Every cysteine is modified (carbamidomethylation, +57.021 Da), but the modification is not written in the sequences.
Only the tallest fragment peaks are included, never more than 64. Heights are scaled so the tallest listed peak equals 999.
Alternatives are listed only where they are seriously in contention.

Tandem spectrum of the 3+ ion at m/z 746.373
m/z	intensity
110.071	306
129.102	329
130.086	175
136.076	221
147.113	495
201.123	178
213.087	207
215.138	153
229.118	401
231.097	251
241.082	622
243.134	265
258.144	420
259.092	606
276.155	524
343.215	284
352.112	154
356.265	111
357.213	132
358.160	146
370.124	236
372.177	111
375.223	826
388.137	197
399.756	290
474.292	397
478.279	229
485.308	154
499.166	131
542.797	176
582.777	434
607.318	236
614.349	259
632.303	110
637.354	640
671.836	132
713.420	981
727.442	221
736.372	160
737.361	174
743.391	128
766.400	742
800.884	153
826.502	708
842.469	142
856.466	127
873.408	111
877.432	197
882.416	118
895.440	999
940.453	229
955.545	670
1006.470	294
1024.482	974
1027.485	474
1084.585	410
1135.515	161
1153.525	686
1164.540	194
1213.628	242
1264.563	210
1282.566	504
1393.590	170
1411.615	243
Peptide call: KKVEEVLEEEEEEYVVEK
Match confidence: 0.99
Alternative assignments: none
Formula: C98H157N21O38
Calculated mass: 2236.0998 Da
Bond coverage: 16 of 17
Fragment ions:
147.113	y1+
276.155	y2+
375.223	y3+
474.292	y4+
637.354	y5+
766.400	y6+
895.440	y7+
1024.482	y8+
1153.525	y9+
1282.566	y10+
1411.615	y11+
129.102	b2++
356.265	b3+
485.308	b4+
614.349	b5+
713.420	b6+
357.213	b6++
826.502	b7+
955.545	b8+
478.279	b8++
1084.585	b9+
542.797	b9++
1213.628	b10+
607.318	b10++
671.836	b11++
800.884	b13++
882.416	b14++
130.086	y1-NH3+
258.144	y2-H2O+
877.432	y7-H2O+
1006.470	y8-H2O+
1135.515	y9-H2O+
1264.563	y10-H2O+
1393.590	y11-H2O+
873.408	b14-H2O++
201.123	int(VE-CO)
215.138	int(LE-CO)
229.118	int(VE)
231.097	int(EE-CO)
241.082	int(EE-H2O)
243.134	int(LE)
259.092	int(EE)
358.160	int(VEE)
370.124	int(EEE-H2O)
372.177	int(LEE)
388.137	int(EEE)
136.076	immonium Y

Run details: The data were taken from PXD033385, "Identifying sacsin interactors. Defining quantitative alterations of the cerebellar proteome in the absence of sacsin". The study covers Homo sapiens and Mus musculus. Cleavage enzyme: trypsin. MS2 fragmentation method: HCD.